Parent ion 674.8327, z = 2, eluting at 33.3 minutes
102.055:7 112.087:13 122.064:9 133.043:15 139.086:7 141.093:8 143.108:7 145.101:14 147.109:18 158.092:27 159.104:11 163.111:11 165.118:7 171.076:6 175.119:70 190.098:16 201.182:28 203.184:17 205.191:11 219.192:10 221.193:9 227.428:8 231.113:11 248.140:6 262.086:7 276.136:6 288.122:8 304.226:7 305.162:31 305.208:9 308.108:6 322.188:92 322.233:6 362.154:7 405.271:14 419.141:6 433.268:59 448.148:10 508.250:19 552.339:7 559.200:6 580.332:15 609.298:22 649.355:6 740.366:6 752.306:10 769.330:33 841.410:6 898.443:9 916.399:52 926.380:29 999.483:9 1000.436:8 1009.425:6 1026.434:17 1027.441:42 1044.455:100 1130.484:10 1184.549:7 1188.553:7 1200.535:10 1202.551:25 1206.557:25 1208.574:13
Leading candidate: [iTRAQ8plex]-QFC[Carbamidomethyl]TGEFR
Est. probability: 0.99
Runners-up: n/a
Precursor mass error: -2.9 ppm | Share of listed intensity explained: 48% | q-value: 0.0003 | Protein match: Peptidyl-prolyl cis-trans isomerase (PPIH, A0A8C2NBY7) | Position in protein: 137-144 | Species: Capra hircus | Neutral mass: 1347.651 Da | Order taken from the database: none
Annotated peaks:
102.055 7 E immonium
112.087 13 R-17 immonium
122.064 9 ?
133.043 15 C(cam) immonium
139.086 7 ?
141.093 8 ?
143.108 7 ?
145.101 14 ?
147.109 18 ?
158.092 27 y1-17
159.104 11 ?
163.111 11 ?
165.118 7 ?
171.076 6 ?
175.119 70 y1
190.098 16 ?
201.182 28 ?
203.184 17 ?
205.191 11 ?
219.192 10 ?
221.193 9 ?
227.428 8 ?
231.113 11 ?
248.140 6 ?
262.086 7 int(C[Carbamidomethyl]T)
276.136 6 ?
288.122 8 ?
304.226 7 ?
305.162 31 y2-17
305.208 9 ?
308.108 6 int(FC[Carbamidomethyl])
322.188 92 y2
322.233 6 ?
362.154 7 ?
405.271 14 a1
419.141 6 ?
433.268 59 b1
448.148 10 int(C[Carbamidomethyl]TGE)
508.250 19 y4
552.339 7 a2
559.200 6 ?
580.332 15 b2
609.298 22 y5
649.355 6 ?
740.366 6 b3
752.306 10 y6-17
769.330 33 y6
841.410 6 b4
898.443 9 b5
916.399 52 y7
926.380 29 ?
999.483 9 ?
1000.436 8 ?
1009.425 6 ?
1026.434 17 ?
1027.441 42 ?
1044.455 100 ?
1130.484 10 ?
1184.549 7 ?
1188.553 7 ?
1200.535 10 ?
1202.551 25 ?
1206.557 25 ?
1208.574 13 ?

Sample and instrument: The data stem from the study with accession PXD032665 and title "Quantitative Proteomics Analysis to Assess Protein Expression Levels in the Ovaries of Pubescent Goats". Sample: Capra hircus. The sample: strain: Anhui white goat; material: ovary; itraq mix: prepubertal and pubertal ovaries. Protease used: trypsin. Measured on Q Exactive HF.